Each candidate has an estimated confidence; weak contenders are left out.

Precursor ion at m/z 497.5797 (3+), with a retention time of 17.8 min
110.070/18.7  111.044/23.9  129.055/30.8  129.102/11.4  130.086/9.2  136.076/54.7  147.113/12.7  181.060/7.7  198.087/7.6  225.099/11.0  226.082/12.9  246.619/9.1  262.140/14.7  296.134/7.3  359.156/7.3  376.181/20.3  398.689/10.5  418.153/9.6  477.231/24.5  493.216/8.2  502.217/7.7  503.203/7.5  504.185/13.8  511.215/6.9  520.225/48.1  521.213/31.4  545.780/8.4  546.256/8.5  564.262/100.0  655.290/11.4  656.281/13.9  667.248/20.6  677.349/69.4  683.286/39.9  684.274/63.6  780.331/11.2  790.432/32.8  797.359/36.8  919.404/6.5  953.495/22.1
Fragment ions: 110.070 Imm-H; 129.102 y1-H2O+; 130.086 y1-NH3+; 136.076 Imm-Y; 147.113 y1+; 225.099 b2-H2O+; 226.082 b2-NH3+; 262.140 y2+; 296.134 b3-H2O+; 359.156 y3-NH3+; 376.181 y3+; 398.689 b7-H2O++; 477.231 y4+; 520.225 b5-H2O+; 521.213 b5-NH3+; 545.780 y9++; 546.256 y5-H2O+; 564.262 y5+; 677.349 y6+; 683.286 b6-H2O+; 684.274 b6-NH3+; 790.432 y7+; 797.359 b7-NH3+; 953.495 y8+
Assignment: QNASHYLLSTNDK
Match probability: 0.99
Molecular formula: C63H99N19O23
Error: +0.8 ppm
Matched intensity: 78%
Cleavages seen: 9 of 12
Neutral mass: 1489.717 Da
Order not fixed by the main ion series: Q1-S4

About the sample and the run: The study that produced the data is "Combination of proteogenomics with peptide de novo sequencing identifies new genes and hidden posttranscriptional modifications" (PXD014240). The sample originates from Sordaria macrospora. Recorded for this sample: strain: R19027 (wild type); genotype: wild type; genome: PRJNA391581; material: mycelium; time: 7 days; medium: BMM liquid medium; method: trypsin digestion, pH 8. The digesting enzyme was trypsin.